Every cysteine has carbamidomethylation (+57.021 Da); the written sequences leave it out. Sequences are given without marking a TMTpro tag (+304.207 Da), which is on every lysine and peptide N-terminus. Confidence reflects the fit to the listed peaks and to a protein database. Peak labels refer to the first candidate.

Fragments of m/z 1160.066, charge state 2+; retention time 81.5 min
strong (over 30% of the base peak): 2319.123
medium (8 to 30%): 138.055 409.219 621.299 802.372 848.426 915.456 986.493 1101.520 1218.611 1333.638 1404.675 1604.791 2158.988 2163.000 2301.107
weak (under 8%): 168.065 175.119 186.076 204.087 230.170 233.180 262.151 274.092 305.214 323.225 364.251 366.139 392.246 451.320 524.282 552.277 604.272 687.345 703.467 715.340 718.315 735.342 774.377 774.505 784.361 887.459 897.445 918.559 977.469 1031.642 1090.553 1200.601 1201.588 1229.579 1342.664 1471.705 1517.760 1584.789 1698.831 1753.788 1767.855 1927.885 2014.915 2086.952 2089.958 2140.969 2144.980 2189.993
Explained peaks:
y1 +R: 175.119
y2 +S: 262.151
y3 +F: 409.219
y5 +PD: 621.299
y6 +N: 735.342
y7 +L: 848.426
y8 +E: 977.469
y9 +L: 1090.553
y10 +Q: 1218.611
y11 +D: 1333.638
y12 +A: 1404.675
y13 +L: 1517.760
y14 +S: 1604.791
y15 +Y: 1767.855
y16 +C: 1927.885
b1 +S: 392.246
b2 +C: 552.277
b3 +Y: 715.340
b4 +S: 802.372
b5 +L: 915.456
b6 +A: 986.493
b7 +D: 1101.520
b8 +Q: 1229.579
b9 +L: 1342.664
b10 +E: 1471.705
b11 +L: 1584.789
b12 +N: 1698.831
y5-NH3: 604.272
y6-NH3: 718.315
y10-H2O: 1200.601
y10-NH3: 1201.588
b4-H2O: 784.361
b5-H2O: 897.445
a1: 364.251
a2: 524.282
a3: 687.345
a4: 774.377
a5: 887.459
prec: 2319.123
intact tag: 305.214
Suggested sequence: SCYSLADQLELNPDFSR (firm, 99%)
Modified residues: only the fixed ones | Formula: C94[13C]7H156N24[15N]2O34S | Matched intensity: 77% | Bonds covered: 15 of 16 | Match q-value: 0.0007 | From protein: Glycogen debranching enzyme (Agl, A6HVA9) | Residues: 171-187 | Neutral mass: 2318.117 Da | Order taken from the database: P13-D14

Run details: Species sampled: Rattus norvegicus. Sample conditions: material: hippocampus; time: aged (70 weeks old at start); tmt mix: ethanol gavage and water gavage rats; fraction: 20. Digestion of the proteins employed trypsin. Measurements were performed with Q Exactive HF as the instrument.